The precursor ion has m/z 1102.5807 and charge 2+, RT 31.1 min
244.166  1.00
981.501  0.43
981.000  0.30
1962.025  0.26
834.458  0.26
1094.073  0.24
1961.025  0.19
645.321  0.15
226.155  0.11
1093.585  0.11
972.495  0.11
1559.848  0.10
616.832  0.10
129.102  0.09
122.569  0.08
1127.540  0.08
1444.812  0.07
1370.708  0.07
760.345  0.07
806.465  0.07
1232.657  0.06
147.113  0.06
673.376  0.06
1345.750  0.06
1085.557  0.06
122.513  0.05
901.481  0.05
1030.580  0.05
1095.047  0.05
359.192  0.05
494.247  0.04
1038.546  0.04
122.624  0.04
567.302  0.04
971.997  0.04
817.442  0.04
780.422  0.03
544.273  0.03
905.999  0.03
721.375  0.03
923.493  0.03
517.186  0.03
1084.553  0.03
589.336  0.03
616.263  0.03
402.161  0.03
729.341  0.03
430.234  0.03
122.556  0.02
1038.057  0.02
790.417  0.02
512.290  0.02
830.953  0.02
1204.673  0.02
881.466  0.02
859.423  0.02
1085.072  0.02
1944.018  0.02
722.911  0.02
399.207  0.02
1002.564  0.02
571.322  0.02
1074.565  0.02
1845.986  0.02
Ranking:
- EAHRLNIPVCVLVDTNADPK (near certain, 99%)
Modified residues: none
Chemical formula: C95H158N28O30S
Monoisotopic mass: 2203.1419 Da
Matched intensity: 77%
Backbone bonds with an ion: 15 of 19
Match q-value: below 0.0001
Order not fixed by the main ion series: A2-R4, L5-N6, P8-V9
Labelled peaks: 147.113 y1 | 244.166 y2 | 359.192 y3 | 430.234 y4 | 544.273 y5 | 645.321 y6 | 760.345 y7 | 859.423 y8 | 972.495 y9 | 1370.708 y13 | 1038.057 y19^2 | 494.247 b4 | 721.375 b6 | 834.458 b7 | 1030.580 b9 | 567.302 b10^2 | 1232.657 b11 | 616.832 b11^2 | 1345.750 b12 | 673.376 b12^2 | 1444.812 b13 | 722.911 b13^2 | 1559.848 b14 | 780.422 b14^2 | 830.953 b15^2 | 1845.986 b17 | 923.493 b17^2 | 981.000 b18^2 | 129.102 y1-18 | 226.155 y2-18 | 790.417 y15-18^2 | 817.442 b7-17 | 971.997 b18-18^2 | 806.465 a7 | 1093.585 precursor-18^2 | 1094.073 precursor-17^2 | 399.207 internal PVCV | 402.161 internal DTNA | 512.290 internal PVCVL | 981.501 b18^2 M+1

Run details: The analysed material came from Akkermansia muciniphila ATCC BAA-835. Experimental condition: strain: MucT (ATCC BAA-835); material: cells; medium: basal medium; treatment: vehicle control; time: 21 h. The proteins underwent trypsin digestion. Instrument: Orbitrap Exploris 480 (fragmentation by HCD).